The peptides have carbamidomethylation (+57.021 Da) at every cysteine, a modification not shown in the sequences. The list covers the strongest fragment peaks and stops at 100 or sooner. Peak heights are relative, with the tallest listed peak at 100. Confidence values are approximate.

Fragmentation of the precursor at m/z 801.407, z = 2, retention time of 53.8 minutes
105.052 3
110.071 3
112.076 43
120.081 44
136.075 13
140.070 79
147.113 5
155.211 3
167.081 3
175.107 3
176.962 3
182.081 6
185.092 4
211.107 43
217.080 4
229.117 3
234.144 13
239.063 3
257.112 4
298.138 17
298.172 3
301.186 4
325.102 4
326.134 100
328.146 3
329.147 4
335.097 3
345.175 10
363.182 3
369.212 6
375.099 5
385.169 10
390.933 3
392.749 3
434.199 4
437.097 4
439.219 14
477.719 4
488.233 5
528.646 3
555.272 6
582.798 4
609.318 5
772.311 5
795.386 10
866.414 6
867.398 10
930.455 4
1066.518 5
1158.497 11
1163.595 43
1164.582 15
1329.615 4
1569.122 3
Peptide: (+42.01)-PADLPSLAADFVESK
Conf.: very strong
Competing matches: none close
Chemical formula: C72H112N16O25
Explained intensity: 74%
Protein: Albumin (ALB, P02768)
Protein positions: 323-337
Observed mass: 1600.799 Da
Residues the ladder does not order: P5-L7, A9-D10, F11-V12
Fragment ions:
a(1) 112.08
F immonium 120.08
b(1) 140.07
y(1) 147.11
internal PS-H2O 167.08
internal PS 185.09
b(2) 211.11
internal ES 217.08
internal DL 229.12
y(2) 234.14
a(3) 298.14
b(3) 326.13
y(3)-H2O 345.18
y(3) 363.18
internal PSLA 369.21
b(4) 439.22
internal PSLAAD 555.27
y(5) 609.32
y(7) 795.39
y(8) 866.41
y(11) 1163.60

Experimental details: The biological material was derived from Homo sapiens. The sample: run type: fraction series; material: post-mortem brain tissue; clinical group: dementia; fraction: ERLIC fraction 13. For these spectra the fragmentation method was HCD.